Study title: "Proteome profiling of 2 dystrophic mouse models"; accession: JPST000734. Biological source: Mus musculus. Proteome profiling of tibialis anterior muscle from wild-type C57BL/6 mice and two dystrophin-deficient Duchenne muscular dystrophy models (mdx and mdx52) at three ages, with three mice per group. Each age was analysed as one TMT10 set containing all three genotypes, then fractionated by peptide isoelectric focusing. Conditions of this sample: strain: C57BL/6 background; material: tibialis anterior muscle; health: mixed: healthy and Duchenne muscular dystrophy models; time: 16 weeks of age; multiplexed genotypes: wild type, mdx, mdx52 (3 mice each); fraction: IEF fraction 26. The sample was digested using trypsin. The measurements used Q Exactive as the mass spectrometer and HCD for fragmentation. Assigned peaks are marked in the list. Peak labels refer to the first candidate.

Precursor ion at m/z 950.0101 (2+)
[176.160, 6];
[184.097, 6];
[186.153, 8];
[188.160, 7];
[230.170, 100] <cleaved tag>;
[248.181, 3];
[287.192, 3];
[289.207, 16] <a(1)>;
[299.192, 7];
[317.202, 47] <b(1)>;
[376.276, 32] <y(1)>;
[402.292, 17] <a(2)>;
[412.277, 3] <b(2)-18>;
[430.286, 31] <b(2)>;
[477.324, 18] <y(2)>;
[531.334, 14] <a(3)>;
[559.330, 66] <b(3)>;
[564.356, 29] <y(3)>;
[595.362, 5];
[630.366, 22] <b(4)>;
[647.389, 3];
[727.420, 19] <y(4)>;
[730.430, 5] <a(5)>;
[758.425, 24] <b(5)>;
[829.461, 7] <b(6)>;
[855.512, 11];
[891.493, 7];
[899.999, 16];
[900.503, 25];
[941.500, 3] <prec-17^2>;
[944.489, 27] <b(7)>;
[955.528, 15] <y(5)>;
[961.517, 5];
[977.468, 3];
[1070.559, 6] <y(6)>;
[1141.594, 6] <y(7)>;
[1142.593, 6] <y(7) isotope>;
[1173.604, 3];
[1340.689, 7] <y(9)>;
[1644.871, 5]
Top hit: [+229.1629]-SLEAQADK[+100.0160]YSTK[+229.1629]
Match probability: 90%
Modifications: a TMT 6/10/11-plex tag on the N-terminus, succinylation on K8 and a TMT 6/10/11-plex tag on K12; Calculated monoisotopic mass: 1898.0039 Da; Error: +0.9 ppm; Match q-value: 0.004; Organism: Mus musculus; Neutral mass: 1898.006 Da; Residues whose order the peaks leave open: none